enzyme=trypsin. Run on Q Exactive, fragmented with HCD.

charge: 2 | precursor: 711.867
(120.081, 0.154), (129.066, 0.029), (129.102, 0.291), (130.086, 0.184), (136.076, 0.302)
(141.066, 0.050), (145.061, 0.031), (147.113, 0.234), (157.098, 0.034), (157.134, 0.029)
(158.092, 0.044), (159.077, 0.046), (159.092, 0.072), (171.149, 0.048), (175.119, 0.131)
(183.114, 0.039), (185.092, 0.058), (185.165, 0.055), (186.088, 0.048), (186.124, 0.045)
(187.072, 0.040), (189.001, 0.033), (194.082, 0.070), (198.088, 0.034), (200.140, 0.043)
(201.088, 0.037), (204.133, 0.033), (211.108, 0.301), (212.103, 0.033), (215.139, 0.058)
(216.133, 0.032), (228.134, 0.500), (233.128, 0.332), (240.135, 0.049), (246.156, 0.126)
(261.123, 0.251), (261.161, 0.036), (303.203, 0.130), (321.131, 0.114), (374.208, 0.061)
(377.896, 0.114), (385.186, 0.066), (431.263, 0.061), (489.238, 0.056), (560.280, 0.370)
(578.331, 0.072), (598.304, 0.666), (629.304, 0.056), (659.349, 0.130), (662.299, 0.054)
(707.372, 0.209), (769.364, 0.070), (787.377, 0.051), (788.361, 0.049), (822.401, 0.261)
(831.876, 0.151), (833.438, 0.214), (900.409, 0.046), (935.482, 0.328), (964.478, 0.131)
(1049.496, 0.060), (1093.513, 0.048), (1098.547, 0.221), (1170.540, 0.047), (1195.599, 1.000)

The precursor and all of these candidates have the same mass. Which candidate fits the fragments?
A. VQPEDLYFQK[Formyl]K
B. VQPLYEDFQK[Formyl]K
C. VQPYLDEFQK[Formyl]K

C, sequence VQPYLDEFQK[Formyl]K. The number of matched b and y ions is 8 for A, 9 for B and 11 for C.

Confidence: 90%
Peak annotations:
| m/z | ion |
|---|---|
| 147.11 | y(1) |
| 303.20 | y(2) |
| 431.26 | y(3) |
| 578.33 | y(4) |
| 707.37 | y(5) |
| 822.40 | y(6) |
| 935.48 | y(7) |
| 1098.55 | y(8) |
| 1195.60 | y(9) |
| 598.30 | y(9)++ |
| 228.13 | b(2) |
| 129.10 | y(1)-H2O |
| 130.09 | y(1)-NH3 |
| 211.11 | b(2)-NH3 |
| 200.14 | a(2) |
| 233.13 | int PY-CO |
| 261.12 | int PY |
| 374.21 | int PYL |
| 489.24 | int PYLD |
| 120.08 | Imm-F |
| 136.08 | Imm-Y |